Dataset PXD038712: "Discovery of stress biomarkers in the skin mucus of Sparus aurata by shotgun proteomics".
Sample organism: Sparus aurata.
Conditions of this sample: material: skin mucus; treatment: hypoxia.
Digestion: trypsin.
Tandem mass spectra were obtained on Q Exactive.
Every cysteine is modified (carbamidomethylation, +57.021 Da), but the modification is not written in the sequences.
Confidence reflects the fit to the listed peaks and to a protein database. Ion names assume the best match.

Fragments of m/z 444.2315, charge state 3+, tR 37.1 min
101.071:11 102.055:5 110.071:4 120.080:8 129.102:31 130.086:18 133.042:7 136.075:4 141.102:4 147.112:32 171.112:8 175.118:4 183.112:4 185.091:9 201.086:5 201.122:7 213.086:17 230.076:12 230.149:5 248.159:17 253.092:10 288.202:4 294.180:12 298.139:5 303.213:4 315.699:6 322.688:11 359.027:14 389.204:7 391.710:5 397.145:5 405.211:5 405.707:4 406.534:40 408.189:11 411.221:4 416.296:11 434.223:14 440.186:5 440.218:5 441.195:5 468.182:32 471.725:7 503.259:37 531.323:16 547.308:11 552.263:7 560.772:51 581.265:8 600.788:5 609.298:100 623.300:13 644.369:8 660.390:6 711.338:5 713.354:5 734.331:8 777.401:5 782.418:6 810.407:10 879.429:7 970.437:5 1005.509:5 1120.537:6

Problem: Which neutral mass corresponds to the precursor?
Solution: It comes to 1329.673 Da, via (m/z − 1.00728) × 3.

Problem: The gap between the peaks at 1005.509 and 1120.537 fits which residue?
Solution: Gap of 115.028 observed, consistent with residue mass 115.027 for aspartate (D).

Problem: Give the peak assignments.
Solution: y10++ 609.298, y9++ 560.772, y10+++ 406.534, y8++ 503.259, y1+ 147.112, y1-H2O+ 129.102, y1-NH3+ 130.086, internal PD 213.086, y2+ 248.159, y3+ 408.189, internal PD-CO 185.091, C(cam) immonium 133.042, y6++ 389.204, y9-NH3++ 552.263, y9+ 1120.537, internal PDLDRN 711.338, y8+ 1005.509, y2-H2O+ 230.149, internal PDLD 441.195, y6+ 777.401, y10-NH3++ 600.788

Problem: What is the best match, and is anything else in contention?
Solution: IPDLDRNVCTK, confident